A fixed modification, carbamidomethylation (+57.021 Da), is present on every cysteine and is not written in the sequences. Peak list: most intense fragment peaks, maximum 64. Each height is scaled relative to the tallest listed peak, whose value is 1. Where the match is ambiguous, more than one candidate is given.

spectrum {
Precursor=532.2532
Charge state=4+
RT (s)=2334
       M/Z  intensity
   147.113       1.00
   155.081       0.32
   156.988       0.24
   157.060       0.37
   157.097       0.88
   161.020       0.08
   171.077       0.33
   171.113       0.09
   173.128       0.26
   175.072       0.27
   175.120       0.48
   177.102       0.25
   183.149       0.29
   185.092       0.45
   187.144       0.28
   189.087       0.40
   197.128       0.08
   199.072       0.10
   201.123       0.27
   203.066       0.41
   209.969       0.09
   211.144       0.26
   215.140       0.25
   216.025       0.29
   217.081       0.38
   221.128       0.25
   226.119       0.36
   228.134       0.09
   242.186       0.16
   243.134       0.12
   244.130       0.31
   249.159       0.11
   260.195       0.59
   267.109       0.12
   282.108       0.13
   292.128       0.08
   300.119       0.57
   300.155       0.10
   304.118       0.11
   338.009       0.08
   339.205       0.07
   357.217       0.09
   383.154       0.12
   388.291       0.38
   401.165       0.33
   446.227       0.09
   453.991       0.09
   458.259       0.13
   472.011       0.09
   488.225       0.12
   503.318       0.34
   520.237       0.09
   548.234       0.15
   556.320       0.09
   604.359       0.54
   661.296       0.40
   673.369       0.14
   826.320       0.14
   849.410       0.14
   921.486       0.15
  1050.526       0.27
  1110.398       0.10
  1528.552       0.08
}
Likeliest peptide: IPSDTFYDHEDTTTDKLK (probable, 90%)
Elemental formula: C93H140N22O35 | Theoretical neutral mass: 2124.9851 Da | Precursor error: -0.7 ppm | Explained intensity: 34% | Bond coverage: 8 of 17 | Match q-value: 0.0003 | From protein: Dystroglycan 1 (DAG1, Q14118) | Position in protein: 518-535
Peak labels: 147.113 -> y1 | 183.149 -> a2 | 211.144 -> b2 | 242.186 -> y2-H2O | 260.195 -> y2 | 282.108 -> internal PSD-H2O | 300.119 -> internal PSD | 388.291 -> y3 | 401.165 -> internal PSDT | 458.259 -> internal TDKL | 503.318 -> y4 | 548.234 -> internal PSDTF | 604.359 -> y5 | 921.486 -> y8 | 1050.526 -> y9

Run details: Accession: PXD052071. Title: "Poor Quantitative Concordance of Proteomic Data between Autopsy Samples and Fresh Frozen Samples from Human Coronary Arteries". Species sampled: Homo sapiens. Experimental condition: material: left anterior descending coronary artery, proximal segment. Digestion enzyme: trypsin. Spectra from Q Exactive HF, fragmentation method HCD.